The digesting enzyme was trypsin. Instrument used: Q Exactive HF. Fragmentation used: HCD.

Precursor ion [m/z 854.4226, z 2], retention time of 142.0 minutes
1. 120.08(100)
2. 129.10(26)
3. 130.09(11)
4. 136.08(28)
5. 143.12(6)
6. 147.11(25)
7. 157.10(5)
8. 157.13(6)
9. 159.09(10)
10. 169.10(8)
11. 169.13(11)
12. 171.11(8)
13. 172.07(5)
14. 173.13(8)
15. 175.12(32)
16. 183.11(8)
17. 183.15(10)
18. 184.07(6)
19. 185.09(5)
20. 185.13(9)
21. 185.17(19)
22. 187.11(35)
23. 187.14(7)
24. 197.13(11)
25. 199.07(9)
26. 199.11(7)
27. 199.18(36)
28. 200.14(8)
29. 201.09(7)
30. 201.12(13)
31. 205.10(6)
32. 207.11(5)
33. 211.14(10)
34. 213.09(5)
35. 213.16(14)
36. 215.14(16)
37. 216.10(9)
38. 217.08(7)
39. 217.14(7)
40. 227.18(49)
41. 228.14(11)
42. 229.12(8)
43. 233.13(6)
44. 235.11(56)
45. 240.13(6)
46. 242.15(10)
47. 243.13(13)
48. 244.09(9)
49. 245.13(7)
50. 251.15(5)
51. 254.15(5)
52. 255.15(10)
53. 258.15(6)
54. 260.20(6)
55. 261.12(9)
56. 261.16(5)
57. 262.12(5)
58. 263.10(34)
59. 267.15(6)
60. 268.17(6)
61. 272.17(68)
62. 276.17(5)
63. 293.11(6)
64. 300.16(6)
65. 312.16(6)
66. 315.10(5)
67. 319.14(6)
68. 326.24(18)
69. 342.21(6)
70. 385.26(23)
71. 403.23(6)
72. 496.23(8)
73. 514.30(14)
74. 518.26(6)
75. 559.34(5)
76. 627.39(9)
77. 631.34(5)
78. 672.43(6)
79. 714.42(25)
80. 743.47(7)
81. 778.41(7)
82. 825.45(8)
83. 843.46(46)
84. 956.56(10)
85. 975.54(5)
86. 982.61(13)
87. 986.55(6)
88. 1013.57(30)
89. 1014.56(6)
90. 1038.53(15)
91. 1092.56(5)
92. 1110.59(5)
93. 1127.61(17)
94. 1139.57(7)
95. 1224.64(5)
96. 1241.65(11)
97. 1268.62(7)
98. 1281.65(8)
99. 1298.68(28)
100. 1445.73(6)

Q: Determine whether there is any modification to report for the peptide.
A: Modifications to report: none.

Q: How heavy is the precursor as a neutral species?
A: The value is 1706.831 Da, the product of (m/z − 1.00728) and 2.

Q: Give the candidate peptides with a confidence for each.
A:
1. DFFGNNGIESLEIPR (confidence 0.99)

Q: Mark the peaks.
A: y1 +R 175.12; y2 +P 272.17; y3 +I 385.26; y4 +E 514.30; y5 +L 627.39; y6 +S 714.42; y7 +E 843.46; y9 +GI 1013.57; y10 +N 1127.61; y11 +N 1241.65; y12 +G 1298.68; y13 +F 1445.73; b2 +DF 263.10; y2-NH3 255.15; y7-H2O 825.45; y10-NH3 1110.59; y11-NH3 1224.64; y12-NH3 1281.65; a2 235.11; internal GI-CO 143.12; internal GI 171.11; internal GN 172.07; internal SL-CO 173.13; internal SL-H2O 183.11; internal IP-CO 183.15; internal SL 201.12; internal FG 205.10; internal IP 211.14; internal IE-CO 215.14; internal IE 243.13; internal GIE 300.16; internal FGN 319.14; imm F 120.08